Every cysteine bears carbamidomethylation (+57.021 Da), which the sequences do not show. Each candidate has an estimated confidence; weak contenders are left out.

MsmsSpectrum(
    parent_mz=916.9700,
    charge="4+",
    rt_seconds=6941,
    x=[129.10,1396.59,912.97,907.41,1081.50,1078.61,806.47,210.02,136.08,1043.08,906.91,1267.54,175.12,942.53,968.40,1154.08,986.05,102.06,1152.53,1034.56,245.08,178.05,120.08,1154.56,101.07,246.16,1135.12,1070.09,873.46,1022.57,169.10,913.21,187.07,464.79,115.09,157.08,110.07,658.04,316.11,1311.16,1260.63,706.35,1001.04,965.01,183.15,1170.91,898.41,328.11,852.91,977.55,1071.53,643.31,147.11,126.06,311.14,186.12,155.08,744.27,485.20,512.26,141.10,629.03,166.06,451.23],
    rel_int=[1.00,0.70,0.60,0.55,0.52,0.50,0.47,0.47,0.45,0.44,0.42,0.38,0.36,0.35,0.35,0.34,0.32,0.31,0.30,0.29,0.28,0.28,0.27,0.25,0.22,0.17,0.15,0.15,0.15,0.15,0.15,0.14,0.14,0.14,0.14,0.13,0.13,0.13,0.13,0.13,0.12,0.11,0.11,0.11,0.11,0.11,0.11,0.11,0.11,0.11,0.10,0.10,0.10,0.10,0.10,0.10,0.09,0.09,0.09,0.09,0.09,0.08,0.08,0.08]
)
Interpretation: (-17.03)-QAQQERDELADEIANSSGKGALALEEKRRLEAR 0.90
PTMs: cyclisation to pyroglutamate on the N-terminus; Calculated mass: 3663.8565 Da; Mass error: -1.5 ppm; Explained intensity: 44%; Bonds covered: 14 of 32; Organism: Homo sapiens; Observed mass: 3663.851 Da; Order taken from the database: Q1-Q3, Q4-E8, S17-K19, G20-E26, K27-E31
Explained peaks:
* 101.07 = imm. Q
* 102.06 = imm. E
* 155.08 = a2
* 175.12 = y1
* 246.16 = y2
* 311.14 = b3
* 316.11 = internal ADE
* 464.79 = y7++
* 806.47 = y14++
* 942.53 = y17++
* 968.40 = b8
* 977.55 = y18-NH3++
* 986.05 = y18++
* 1034.56 = y19-NH3++
* 1043.08 = y19++
* 1070.09 = y20-NH3++
* 1078.61 = y20++
* 1081.50 = b9
* 1135.12 = y21++
* 1152.53 = b10
* 1267.54 = b11
* 1396.59 = b12

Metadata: The specimen is from Homo sapiens. Experimental condition: material: peripheral blood mononuclear cells; treatment: inflammatory stimulation plus dexamethasone; extract: cytoplasmic proteins. Proteins were proteolysed with trypsin. Fragmented by HCD.